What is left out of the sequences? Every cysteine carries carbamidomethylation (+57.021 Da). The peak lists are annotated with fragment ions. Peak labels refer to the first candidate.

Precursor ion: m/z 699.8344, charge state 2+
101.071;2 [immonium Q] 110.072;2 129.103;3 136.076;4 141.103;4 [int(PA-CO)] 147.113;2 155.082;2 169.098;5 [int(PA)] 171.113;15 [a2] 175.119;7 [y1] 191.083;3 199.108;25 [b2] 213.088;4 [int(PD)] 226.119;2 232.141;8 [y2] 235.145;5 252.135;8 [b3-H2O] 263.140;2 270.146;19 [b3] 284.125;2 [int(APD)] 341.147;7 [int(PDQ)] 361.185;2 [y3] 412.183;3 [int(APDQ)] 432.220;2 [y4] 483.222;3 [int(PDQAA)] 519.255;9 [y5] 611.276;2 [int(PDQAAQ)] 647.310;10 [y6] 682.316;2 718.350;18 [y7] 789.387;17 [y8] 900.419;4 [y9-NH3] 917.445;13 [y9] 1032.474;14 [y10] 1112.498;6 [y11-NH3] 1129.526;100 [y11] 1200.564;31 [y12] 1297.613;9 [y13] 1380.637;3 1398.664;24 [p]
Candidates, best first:
1. TPAPDQAAQSAEGR, 99%
PTMs: none
Molecular formula: C56H91N19O23
Error: +0.5 ppm
Backbone bonds with an ion: 13 of 13
Protein: Phosphoserine phosphatase RsbU (rsbU8, A0ABY3YX02)
Observed mass: 1397.654 Da
Residues whose order the peaks leave open: none

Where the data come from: The sample originates from Streptomyces rimosus subsp. rimosus. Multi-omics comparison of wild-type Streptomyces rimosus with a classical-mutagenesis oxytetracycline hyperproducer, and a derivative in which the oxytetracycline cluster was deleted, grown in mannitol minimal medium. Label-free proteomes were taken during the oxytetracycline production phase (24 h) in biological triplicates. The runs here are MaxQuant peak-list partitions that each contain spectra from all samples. Recorded for this sample: material: cells. The digestion used trypsin. Measured on Q Exactive HF. The peak lists were processed by MaxQuant, which moves fragments of known charge to their 1+ m/z.